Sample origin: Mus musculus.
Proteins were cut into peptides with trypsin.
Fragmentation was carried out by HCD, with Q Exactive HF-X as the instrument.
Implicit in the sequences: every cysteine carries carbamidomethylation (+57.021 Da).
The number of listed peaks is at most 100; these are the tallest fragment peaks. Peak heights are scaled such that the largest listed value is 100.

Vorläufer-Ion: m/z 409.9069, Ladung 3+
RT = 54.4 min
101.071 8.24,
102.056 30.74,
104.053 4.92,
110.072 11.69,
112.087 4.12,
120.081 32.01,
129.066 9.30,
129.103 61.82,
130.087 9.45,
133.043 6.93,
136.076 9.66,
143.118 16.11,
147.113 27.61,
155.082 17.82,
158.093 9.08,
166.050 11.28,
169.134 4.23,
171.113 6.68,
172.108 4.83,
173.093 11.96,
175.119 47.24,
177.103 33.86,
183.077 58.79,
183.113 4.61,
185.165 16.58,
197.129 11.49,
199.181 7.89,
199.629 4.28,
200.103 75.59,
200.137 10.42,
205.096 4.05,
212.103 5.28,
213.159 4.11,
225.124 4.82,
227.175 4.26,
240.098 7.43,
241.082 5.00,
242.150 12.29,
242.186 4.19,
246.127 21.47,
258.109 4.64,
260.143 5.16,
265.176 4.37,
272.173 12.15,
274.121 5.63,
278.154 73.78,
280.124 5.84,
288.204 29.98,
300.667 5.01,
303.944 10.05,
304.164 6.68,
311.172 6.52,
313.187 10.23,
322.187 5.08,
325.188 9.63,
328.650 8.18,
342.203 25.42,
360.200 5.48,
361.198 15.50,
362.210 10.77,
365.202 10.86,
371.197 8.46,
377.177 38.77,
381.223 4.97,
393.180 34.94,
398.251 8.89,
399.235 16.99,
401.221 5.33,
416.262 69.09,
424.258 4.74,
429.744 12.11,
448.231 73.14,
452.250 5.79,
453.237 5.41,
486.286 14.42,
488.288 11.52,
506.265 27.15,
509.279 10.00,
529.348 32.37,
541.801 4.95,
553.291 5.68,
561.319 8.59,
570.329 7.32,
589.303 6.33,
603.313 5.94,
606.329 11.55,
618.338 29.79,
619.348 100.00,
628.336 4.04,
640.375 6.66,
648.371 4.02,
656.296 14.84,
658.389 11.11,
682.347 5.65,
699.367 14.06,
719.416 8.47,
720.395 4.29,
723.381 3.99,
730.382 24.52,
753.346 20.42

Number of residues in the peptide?
Number of residues: 10.

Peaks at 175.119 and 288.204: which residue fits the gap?
Taking the difference yields 113.085, in agreement with leucine or isoleucine (L/I), residue mass 113.084.

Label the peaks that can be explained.
m/z 101.071: immonium Q
m/z 102.056: immonium E
m/z 112.087: immonium R-NH3
m/z 158.093: y1-NH3
m/z 175.119: y1
m/z 183.113: b2-NH3
m/z 200.137: b2
m/z 265.176: y4²⁺
m/z 288.204: y2
m/z 398.251: y3-H2O
m/z 399.235: y3-NH3
m/z 416.262: y3
m/z 424.258: b4-NH3
m/z 529.348: y4
m/z 570.329: b5
m/z 640.375: y5-H2O
m/z 658.389: y5
m/z 682.347: b6-NH3
m/z 699.367: b6

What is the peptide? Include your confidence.
AKLQEEIQLR
P(correct): 98%

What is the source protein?
Desmin (Des, P31001), residues 191 to 200.

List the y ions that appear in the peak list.
y1, y2, y3, y4 and y5.

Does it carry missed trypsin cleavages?
The peptide has 1, after K2.